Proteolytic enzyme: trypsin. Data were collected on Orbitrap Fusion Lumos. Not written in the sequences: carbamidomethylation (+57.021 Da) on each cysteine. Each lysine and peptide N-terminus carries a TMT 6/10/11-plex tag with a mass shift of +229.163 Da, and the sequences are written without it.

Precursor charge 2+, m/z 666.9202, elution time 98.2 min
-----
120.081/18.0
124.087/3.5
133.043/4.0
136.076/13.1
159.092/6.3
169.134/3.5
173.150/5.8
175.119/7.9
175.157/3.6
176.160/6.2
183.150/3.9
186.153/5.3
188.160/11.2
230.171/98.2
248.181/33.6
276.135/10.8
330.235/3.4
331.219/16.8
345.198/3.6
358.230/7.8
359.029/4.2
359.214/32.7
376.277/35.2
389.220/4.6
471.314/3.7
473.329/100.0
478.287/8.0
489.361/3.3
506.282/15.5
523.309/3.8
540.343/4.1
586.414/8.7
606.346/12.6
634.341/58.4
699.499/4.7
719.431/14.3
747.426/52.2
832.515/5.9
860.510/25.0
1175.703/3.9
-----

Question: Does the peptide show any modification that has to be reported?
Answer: No, there is none to report.

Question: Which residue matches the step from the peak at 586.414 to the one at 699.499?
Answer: The gap equals 113.085 and corresponds to leucine or isoleucine (L/I), which has a residue mass of 113.084.

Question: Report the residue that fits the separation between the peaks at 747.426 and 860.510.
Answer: The interval measures 113.084 and matches leucine or isoleucine (L/I), residue mass 113.084.

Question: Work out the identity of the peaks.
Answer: y_1 = 376.277; y_2 = 473.329; y_3 = 586.414; y_4 = 699.499; b_1 = 359.214; b_2 = 506.282; b_3 = 634.341; b_4 = 747.426; b_5 = 860.510; a_1 = 331.219; a_2 = 478.287; a_3 = 606.346; a_4 = 719.431; a_5 = 832.515; int FQ = 276.135; int FQL = 389.220; immonium F = 120.081; tag ion = 230.171

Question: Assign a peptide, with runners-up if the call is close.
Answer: EFQLIPK [99%]

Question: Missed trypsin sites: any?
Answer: Zero.

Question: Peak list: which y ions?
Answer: y1, y2, y3 and y4.

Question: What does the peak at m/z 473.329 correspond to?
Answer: m/z: 473.329 | Ion: y_2 | Description: the last 2 residues (PK), charge 1+

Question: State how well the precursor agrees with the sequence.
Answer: That is an error of +3.0 ppm, since the calculated m/z is 666.9182.